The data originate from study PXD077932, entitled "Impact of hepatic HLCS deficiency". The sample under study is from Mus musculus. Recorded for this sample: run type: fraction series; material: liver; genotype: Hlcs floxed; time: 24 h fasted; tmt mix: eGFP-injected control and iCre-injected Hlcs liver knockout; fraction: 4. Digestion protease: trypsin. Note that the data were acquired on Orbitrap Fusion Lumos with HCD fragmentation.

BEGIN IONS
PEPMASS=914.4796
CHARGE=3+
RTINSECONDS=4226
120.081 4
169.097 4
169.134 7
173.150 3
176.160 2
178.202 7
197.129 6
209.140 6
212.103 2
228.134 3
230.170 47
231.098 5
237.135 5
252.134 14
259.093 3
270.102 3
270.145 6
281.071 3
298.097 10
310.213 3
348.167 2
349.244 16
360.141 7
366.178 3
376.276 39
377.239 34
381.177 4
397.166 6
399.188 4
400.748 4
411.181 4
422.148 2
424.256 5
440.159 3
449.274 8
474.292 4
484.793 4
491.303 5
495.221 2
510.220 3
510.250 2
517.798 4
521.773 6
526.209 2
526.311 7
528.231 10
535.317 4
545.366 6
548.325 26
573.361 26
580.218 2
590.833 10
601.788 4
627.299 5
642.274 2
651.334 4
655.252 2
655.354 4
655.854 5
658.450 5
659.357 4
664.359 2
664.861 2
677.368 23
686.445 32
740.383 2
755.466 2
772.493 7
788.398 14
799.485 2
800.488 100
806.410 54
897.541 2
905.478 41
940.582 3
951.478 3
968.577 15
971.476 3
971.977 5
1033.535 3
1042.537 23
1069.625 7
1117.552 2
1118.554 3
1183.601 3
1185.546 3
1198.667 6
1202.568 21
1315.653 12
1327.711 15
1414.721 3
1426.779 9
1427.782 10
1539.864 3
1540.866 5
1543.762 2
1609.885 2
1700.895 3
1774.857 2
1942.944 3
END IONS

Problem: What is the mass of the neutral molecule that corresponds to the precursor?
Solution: Take the m/z, subtract 1.00728, multiply what remains by 3, and you get 2740.417 Da.

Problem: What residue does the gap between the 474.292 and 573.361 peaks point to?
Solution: Subtraction gives 99.069, which matches the residue mass of valine (V) (99.068).

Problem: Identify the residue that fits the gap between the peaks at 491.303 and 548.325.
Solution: Gap: 57.022 | Match: glycine (G) | Residue mass: 57.021

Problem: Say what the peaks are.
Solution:
- 376.276: y1 +K[TMT6plex]
- 491.303: y2 +D
- 548.325: y3 +G
- 677.368: y4 +E
- 806.410: y5 +E
- 905.478: y6 +V
- 1042.537: y7 +H
- 521.773: y7(2+)
- 1202.568: y8 +C[Carbamidomethyl]
- 601.788: y8(2+)
- 1315.653: y9 +I
- 1414.721: y10 +V
- 1543.762: y11 +E
- 971.476: y15(2+)
- 377.239: b1 +[TMT6plex]-F
- 474.292: b2 +P
- 573.361: b3 +V
- 686.445: b4 +L
- 800.488: b5 +N
- 897.541: b6 +P
- 968.577: b7 +A
- 1069.625: b8 +T
- 1198.667: b9 +E
- 1327.711: b10 +E
- 1426.779: b11 +V
- 1539.864: b12 +I
- 659.357: y4-H2O
- 788.398: y5-H2O
- 1185.546: y8-NH3
- 1117.552: b18-NH3(2+)
- 349.244: a1
- 545.366: a3
- 658.450: a4
- 772.493: a5
- 940.582: a7
- 169.097: int(PA)
- 169.134: int(PV-CO)
- 197.129: int(PV)
- 209.140: int(HV-CO)
- 212.103: int(NP)
- 228.134: int(LN)
- 231.098: int(TE)
- 237.135: int(HV)
- 252.134: int(PAT-H2O)
- 259.093: int(EE)
- 270.102: int(C[Carbamidomethyl]H-CO)
- 270.145: int(PAT)
- 298.097: int(C[Carbamidomethyl]H)
- 310.213: int(PVL)
- 348.167: int(HVE-H2O)
- 360.141: int(TEE)
- 366.178: int(HVE)
- 397.166: int(C[Carbamidomethyl]HV)
- 399.188: int(PATE)
- 411.181: int(IC[Carbamidomethyl]H)
- 424.256: int(PVLN)
- 495.221: int(HVEE)
- 510.250: int(VIC[Carbamidomethyl]H)
- 526.209: int(C[Carbamidomethyl]HVE)
- 528.231: int(PATEE)
- 627.299: int(PATEEV)
- 120.081: imm(F)
- 230.170: intact tag
- 971.977: y15(2+) M+1
- 1427.782: b11 M+1
- 1540.866: b12 M+1

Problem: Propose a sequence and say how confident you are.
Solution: [TMT6plex]-FPVLNPATEEVIC[Carbamidomethyl]HVEEGDK[TMT6plex] (prob. 99%)

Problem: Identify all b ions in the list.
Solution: b1, b2, b3, b4, b5, b6, b7, b8, b9, b10, b11 and b12.

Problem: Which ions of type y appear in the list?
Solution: y1, y2, y3, y4, y5, y6, y7, y8, y9, y10, y11 and y15.